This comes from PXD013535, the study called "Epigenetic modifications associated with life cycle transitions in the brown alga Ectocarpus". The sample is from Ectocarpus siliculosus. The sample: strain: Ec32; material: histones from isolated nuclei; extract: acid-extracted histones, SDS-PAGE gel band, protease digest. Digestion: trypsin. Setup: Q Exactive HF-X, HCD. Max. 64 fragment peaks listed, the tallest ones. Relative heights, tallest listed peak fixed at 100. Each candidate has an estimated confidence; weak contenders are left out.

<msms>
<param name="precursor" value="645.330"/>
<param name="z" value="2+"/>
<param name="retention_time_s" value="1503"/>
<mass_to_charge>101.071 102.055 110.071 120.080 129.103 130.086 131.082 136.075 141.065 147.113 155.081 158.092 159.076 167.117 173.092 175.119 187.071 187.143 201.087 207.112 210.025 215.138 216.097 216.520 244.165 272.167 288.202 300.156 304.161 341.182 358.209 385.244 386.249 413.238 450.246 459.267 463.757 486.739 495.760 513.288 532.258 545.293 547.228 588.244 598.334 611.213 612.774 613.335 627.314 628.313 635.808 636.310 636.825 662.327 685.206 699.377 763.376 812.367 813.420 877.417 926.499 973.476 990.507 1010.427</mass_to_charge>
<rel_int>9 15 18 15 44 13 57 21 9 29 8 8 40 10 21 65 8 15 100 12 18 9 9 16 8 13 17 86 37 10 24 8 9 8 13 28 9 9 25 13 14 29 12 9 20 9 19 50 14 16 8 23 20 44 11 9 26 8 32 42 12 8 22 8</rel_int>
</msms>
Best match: AEVLNTPDKM[Oxidation]R
Assignment confidence: 99%
Modifications: oxidation on M10
Share of listed intensity explained: 51%
Source protein: C2 domain-containing protein (Esi_0145_0021, D8LF91)
Species: Ectocarpus siliculosus
Annotation: 102.055 E immonium; 158.092 y1-NH3+; 173.092 a2+; 175.119 y1+; 201.087 b2+; 300.156 b3+; 341.182 internal-PDK; 385.244 a4+; 386.249 y3-CH4SO+; 413.238 b4+; 450.246 y3+; 463.757 y8-CH4SO++; 495.760 y8++; 513.288 y9-CH4SO++; 545.293 y9++; 598.334 y5-CH4SO+; 613.335 precursor-CH4SO++; 636.825 precursor-NH3++; 662.327 y5+; 699.377 y6-CH4SO+; 763.376 y6+; 813.420 y7-CH4SO+; 877.417 y7+; 973.476 y8-NH3+; 990.507 y8+